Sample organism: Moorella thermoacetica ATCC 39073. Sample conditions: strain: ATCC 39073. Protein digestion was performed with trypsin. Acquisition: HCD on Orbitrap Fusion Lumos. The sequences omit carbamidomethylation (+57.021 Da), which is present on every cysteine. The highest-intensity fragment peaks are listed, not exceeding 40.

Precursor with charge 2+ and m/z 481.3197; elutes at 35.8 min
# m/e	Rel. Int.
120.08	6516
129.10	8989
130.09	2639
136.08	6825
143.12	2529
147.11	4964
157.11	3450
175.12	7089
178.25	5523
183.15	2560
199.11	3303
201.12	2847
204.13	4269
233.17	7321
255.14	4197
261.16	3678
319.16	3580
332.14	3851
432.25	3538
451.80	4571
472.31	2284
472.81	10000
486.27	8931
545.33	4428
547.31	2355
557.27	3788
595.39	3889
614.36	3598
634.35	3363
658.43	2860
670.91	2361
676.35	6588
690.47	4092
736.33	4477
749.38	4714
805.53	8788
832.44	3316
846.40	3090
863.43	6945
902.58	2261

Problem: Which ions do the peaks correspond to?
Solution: 157.11 is y1-H2O+, 175.12 is y1+, 255.14 is y2-NH3+, 472.31 is precursor-H2O++, 472.81 is precursor-NH3++, 595.39 is y5+, 690.47 is b6+, 805.53 is y7+

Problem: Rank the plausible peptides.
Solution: RPLPLLPR
Posterior probability: 0.99
Another precursor seems to contribute: KNQGEVQIIIDGK (3+), giving 147.11 is y1+, 204.13 is y2+, 319.16 is y3+, 432.25 is y4+, 545.33 is y5+, 557.27 is b5+